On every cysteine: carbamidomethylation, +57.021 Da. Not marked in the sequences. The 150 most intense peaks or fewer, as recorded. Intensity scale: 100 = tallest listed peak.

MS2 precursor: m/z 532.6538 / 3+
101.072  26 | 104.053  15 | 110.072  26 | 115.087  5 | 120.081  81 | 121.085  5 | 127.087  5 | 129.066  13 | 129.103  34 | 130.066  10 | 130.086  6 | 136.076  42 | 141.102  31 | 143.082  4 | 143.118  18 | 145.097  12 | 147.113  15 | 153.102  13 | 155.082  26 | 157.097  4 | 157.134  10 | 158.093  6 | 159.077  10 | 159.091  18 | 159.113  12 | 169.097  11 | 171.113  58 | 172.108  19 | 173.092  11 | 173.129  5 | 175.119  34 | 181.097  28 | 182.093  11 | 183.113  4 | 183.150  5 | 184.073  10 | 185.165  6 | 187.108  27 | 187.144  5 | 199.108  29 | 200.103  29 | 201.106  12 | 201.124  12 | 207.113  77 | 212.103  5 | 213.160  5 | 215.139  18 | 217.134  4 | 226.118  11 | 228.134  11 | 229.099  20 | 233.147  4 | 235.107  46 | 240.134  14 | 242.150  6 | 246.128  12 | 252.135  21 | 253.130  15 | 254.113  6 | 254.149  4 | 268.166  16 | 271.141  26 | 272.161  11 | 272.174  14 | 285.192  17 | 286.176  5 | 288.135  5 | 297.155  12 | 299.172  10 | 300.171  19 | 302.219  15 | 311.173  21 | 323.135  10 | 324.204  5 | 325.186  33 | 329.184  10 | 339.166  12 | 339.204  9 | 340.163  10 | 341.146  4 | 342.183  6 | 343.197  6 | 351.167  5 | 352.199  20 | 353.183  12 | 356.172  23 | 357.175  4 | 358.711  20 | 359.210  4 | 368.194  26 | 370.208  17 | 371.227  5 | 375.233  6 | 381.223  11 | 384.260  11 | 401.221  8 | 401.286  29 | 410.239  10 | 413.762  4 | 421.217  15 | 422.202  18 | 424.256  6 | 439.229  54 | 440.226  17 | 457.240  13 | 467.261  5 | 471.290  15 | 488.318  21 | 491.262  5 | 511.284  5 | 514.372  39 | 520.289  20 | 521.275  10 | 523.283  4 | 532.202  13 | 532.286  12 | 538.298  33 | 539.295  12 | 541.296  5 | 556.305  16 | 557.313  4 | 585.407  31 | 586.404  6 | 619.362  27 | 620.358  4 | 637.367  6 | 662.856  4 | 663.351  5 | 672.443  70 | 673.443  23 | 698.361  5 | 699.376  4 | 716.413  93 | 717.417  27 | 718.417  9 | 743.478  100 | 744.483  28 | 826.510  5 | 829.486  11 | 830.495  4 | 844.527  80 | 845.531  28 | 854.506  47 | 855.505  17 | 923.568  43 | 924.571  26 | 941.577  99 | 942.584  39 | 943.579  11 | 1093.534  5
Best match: QAAVSVVPTASALVIR(+14.02)
Reliability: about even
Competing matches: none close
Precursor neutral mass: 1594.940 Da
Peak identities: 101.072 a1, 172.108 a2, 182.093 b2-H2O, 200.103 b2, 242.150 internal-AAV, 253.130 b3-H2O, 254.113 b3-NH3, 254.149 internal-SAL-H2O, 268.166 internal-VSV-H2O, 271.141 b3, 272.161 internal-SAL, 285.192 y2-NH3, 286.176 internal-VSV, 302.219 y2, 329.184 internal-AAVS, 343.197 internal-ASAL, 352.199 b4-H2O, 353.183 b4-NH3, 357.175 internal-PTAS, 370.208 b4, 371.227 internal-SALV, 384.260 y3-NH3, 401.286 y3, 413.762 y8-H2O(2+), 439.229 b5-H2O, 457.240 b5, 471.290 y9(2+), 514.372 y4, 538.298 b6-H2O, 541.296 internal-PTASAL, 556.305 b6, 557.313 b6+i, 585.407 y5, 637.367 b7-H2O, 672.443 y6, 673.443 y6+i, 743.478 y7, 744.483 y7+i, 826.510 y8-H2O, 844.527 y8, 845.531 y8+i, 923.568 y9-H2O, 924.571 y9-H2O+i, 941.577 y9, 942.584 y9+i, 943.579 y9+2i

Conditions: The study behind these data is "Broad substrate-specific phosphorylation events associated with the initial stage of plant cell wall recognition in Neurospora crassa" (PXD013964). The specimen is from Neurospora crassa. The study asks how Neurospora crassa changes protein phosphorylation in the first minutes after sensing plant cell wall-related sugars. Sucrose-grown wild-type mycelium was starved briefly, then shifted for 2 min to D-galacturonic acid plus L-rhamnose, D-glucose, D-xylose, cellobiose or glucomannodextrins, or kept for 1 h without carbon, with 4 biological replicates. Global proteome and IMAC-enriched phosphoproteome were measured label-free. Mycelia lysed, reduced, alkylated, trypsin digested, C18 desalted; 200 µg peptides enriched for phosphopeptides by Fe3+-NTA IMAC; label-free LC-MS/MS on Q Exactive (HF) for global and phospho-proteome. Experimental condition: strain: FGSC 2489; genotype: wild type; medium: Vogel's salts, pre-grown on 2% sucrose; treatment: D-galacturonic acid + L-rhamnose; dose: 1 mM each; time: 2 minute. Enzyme used for proteolysis: trypsin.